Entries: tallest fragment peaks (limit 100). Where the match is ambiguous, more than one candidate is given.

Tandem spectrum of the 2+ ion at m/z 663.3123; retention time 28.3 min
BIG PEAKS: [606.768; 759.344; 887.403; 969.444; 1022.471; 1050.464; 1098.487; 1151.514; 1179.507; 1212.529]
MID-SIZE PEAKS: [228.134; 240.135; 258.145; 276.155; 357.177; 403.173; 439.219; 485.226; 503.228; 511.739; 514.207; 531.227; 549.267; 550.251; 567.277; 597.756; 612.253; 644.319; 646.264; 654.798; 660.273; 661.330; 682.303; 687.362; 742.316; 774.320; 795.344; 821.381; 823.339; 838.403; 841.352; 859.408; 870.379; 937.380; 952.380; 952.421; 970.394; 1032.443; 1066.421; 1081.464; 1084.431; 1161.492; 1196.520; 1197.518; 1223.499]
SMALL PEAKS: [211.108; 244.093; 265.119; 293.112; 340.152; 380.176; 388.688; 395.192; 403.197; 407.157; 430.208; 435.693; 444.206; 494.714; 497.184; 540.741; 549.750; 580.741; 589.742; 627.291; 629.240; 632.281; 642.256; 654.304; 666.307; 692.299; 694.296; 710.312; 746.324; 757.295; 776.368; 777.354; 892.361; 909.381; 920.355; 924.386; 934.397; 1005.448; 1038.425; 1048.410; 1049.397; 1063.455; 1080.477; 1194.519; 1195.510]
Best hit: LNEMRDQYEK
Match confidence: very high
Mods: none
Calculated mass: 1324.6082 Da
Precursor mass error: +1.4 ppm
Share of listed intensity explained: 70%
Specificity: one end was not made by the enzyme
Stretches of unproven order: none
Fragment matches:
b(9): 1179.507
b(6): 759.344
b(7): 887.403
a(8): 1022.471
b(8): 1050.464
y(8): 1098.487
a(9): 1151.514
y(9): 1212.529
y(9) 2+: 606.768
y(7): 969.444
y(4): 567.277
a(7): 859.408
y(2)-H2O: 258.145
y(3): 439.219
b(3): 357.177
y(4)-NH3: 550.251
parent-NH3 2+: 654.798
y(2): 276.155
y(6): 838.403
b(7)-NH3: 870.379
y(7) 2+: 485.226
b(2): 228.134
y(5): 682.303
b(5): 644.319
y(8)-NH3: 1081.464
MRD internal: 403.173
y(4)-H2O: 549.267
y(9)-NH3 isotope: 1196.520
y(7)-NH3: 952.421
y(6)-NH3: 821.381
b(6)-NH3: 742.316
b(9)-H2O: 1161.492
y(9)-NH3: 1195.510
NE internal: 244.093
b(2)-NH3: 211.108
y(8)-H2O: 1080.477
parent-H2O 2+: 654.304
b(3)-NH3: 340.152
b(7) 2+: 444.206
y(8)-H2O 2+: 540.741
YE internal: 293.112
b(7)-NH3 2+: 435.693
YE-CO internal: 265.119
y(9)-H2O: 1194.519
y(8) 2+: 549.750
b(5)-NH3: 627.291
b(6) 2+: 380.176
DQY internal: 407.157

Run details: Sample: Arabidopsis thaliana. Experimental condition: extract: IgG bead affinity purification, in-gel tryptic digest. Enzymatic digestion was performed using trypsin. Measurements were performed with maXis as the instrument.